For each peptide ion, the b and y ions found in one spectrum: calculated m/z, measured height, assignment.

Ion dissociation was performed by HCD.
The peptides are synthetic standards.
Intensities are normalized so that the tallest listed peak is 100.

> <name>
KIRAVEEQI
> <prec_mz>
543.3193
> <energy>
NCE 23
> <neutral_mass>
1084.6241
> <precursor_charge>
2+
|Peak m/z|Abundance|Annotation|
|-----|-----|-----|
|477.77|100|b8++|
|826.48|22|b7|
|954.54|12|b8|
|697.44|11|b6|
|260.16|8|y2|
|568.39|6|b5|
|132.10|5|y1|
|413.74|5|b7++|
|844.45|4|y7|
|389.20|3|y3|
|398.29|2|b3|
|518.25|2|y4|
|349.22|1|b6++|
END

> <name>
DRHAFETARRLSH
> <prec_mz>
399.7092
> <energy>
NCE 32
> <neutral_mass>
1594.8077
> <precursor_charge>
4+
|Peak m/z|Abundance|Annotation|
|-----|-----|-----|
|409.19|100|b3|
|205.10|64|b3++|
|558.80|63|y9++|
|485.26|56|y8++|
|272.14|54|b2|
|156.08|51|y1|
|480.23|41|b4|
|594.32|33|y10++|
|420.74|23|y7++|
|396.55|18|y10+++|
|240.62|17|b4++|
|442.23|9|y11+++|
|480.92|9|b12+++|
|243.11|8|y2|
|372.87|8|y9+++|
|314.15|7|b5++|
|378.67|7|b6++|
|414.21|6|b10+++|
|280.83|5|y7+++|
|627.30|4|b5|
|356.19|3|y3|
|370.22|3|y6++|
|451.91|3|b11+++|
|512.29|3|y4|
|429.20|2|b7++|
|668.40|2|y5|
|756.34|2|b6|
END

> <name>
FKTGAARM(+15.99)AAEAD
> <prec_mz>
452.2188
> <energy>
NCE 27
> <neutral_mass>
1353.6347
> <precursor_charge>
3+
|Peak m/z|Abundance|Annotation|
|-----|-----|-----|
|575.79|100|b11++|
|134.04|94|y1|
|205.08|45|y2|
|511.27|41|b10++|
|611.31|34|b12++|
|276.17|27|b2|
|475.75|25|b9++|
|377.22|6|b3|
|440.23|4|b8++|
|505.28|2|b5|
|334.12|1|y3|
|604.29|1|y12++|
END

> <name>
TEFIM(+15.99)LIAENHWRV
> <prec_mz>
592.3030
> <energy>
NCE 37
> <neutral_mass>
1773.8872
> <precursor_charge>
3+
|Peak m/z|Abundance|Annotation|
|-----|-----|-----|
|911.45|100|y7|
|231.10|88|b2|
|1024.53|40|y8|
|840.41|30|y6|
|711.37|27|y5|
|1137.62|25|y9|
|460.27|24|y3|
|597.33|19|y4|
|378.17|16|b3|
|274.19|13|y2|
|456.23|12|y7++|
|512.77|12|y8++|
|642.83|11|y10++|
|569.31|9|y9++|
|1284.65|6|y10|
|699.37|5|y11++|
|299.17|4|y4++|
|118.09|3|y1|
END

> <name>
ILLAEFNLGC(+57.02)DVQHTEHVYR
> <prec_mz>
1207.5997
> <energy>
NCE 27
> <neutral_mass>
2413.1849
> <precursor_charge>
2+
|Peak m/z|Abundance|Annotation|
|-----|-----|-----|
|574.31|100|y4|
|227.18|82|b2|
|1500.66|82|y12|
|338.18|72|y2|
|804.40|62|y6|
|941.46|62|y7|
|437.25|59|y3|
|1246.61|56|b11|
|340.26|53|b3|
|540.34|51|b5|
|175.12|50|y1|
|703.35|44|y5|
|1069.52|44|y8|
|1168.59|44|y9|
|801.45|38|b7|
|914.53|38|b8|
|1443.64|37|y11|
|1727.79|32|y14|
END

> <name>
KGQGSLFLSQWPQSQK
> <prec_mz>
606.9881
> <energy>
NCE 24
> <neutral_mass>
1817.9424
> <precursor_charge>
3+
|Peak m/z|Abundance|Annotation|
|-----|-----|-----|
|587.31|100|y5|
|773.39|36|y6|
|718.39|35|b7|
|1046.56|23|b10|
|294.16|21|y5++|
|831.47|20|b8|
|616.82|14|b11++|
|387.20|12|y6++|
|571.32|12|b6|
|988.48|11|y8|
|416.24|10|b8++|
|362.20|9|y3|
|459.76|9|b9++|
|901.45|8|y7|
|451.23|6|y7++|
|494.75|6|y8++|
|918.50|6|b9|
|359.70|5|b7++|
|1232.64|5|b11|
|147.11|4|y1|
|523.79|4|b10++|
|490.26|3|y4|
|551.29|3|y9++|
|275.17|2|y2|
|458.24|2|b5|
|665.35|2|b12++|
|1101.57|1|y9|
END

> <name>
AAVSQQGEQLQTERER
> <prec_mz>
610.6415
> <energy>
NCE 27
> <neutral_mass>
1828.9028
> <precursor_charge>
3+
|Peak m/z|Abundance|Annotation|
|-----|-----|-----|
|794.89|100|y13++|
|687.34|33|y11++|
|751.37|28|y12++|
|623.31|27|y10++|
|844.42|26|y14++|
|143.08|8|b2|
|242.15|8|b3|
|329.18|4|b4|
|594.80|2|y9++|
|879.94|2|y15++|
|175.12|1|y1|
|457.24|1|b5|
END

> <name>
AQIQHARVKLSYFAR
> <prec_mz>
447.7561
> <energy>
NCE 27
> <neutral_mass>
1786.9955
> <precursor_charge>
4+
|Peak m/z|Abundance|Annotation|
|-----|-----|-----|
|530.31|100|y13+++|
|200.10|25|b2|
|674.39|23|y11++|
|441.25|20|b4|
|492.61|17|y12+++|
|175.12|15|y1|
|393.22|14|y3|
|449.93|14|y11+++|
|572.99|11|y14+++|
|556.29|9|y4|
|643.32|9|y5|
|738.42|7|y12++|
|246.16|6|y2|
|605.86|6|y10++|
|756.40|6|y6|
|403.23|3|b7++|
|516.81|3|b9++|
|278.65|1|y4++|
|313.19|1|b3|
|378.71|1|y6++|
|442.75|1|y7++|
END

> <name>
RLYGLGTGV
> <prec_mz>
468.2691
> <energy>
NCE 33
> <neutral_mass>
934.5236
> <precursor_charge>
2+
|Peak m/z|Abundance|Annotation|
|-----|-----|-----|
|175.11|100|y2|
|603.36|87|b5|
|660.38|81|b6|
|490.28|75|b4|
|818.45|67|b8|
|118.09|55|y1|
|761.43|51|b7|
|433.26|16|b3|
|276.16|11|y3|
|270.19|10|b2|
|302.18|5|b5++|
|330.70|4|b6++|
|333.18|2|y4|
|381.22|2|b7++|
|409.73|2|b8++|
|245.64|1|b4++|
END

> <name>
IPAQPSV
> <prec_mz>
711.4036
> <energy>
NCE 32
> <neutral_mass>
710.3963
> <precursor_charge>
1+
|Peak m/z|Abundance|Annotation|
|-----|-----|-----|
|410.24|100|b4|
|302.17|69|y3|
|598.32|31|y6|
|282.18|25|b3|
|211.14|21|b2|
|205.12|19|y2|
|430.23|7|y4|
|507.29|4|b5|
|594.32|4|b6|
END

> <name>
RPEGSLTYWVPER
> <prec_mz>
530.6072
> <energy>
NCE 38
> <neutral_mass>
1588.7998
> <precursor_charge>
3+
|Peak m/z|Abundance|Annotation|
|-----|-----|-----|
|401.21|100|y3|
|686.36|58|y5|
|500.28|51|y4|
|175.12|37|y1|
|741.39|31|b7|
|904.45|29|b8|
|527.26|20|b5|
|640.34|19|b6|
|849.43|16|y6|
|383.20|9|b3|
|201.11|8|y3++|
|1090.53|7|b9|
|254.16|5|b2|
|304.16|5|y2|
|371.20|4|b7++|
|440.23|3|b4|
|950.47|3|y7|
|575.80|2|y9++|
|545.77|1|b9++|
END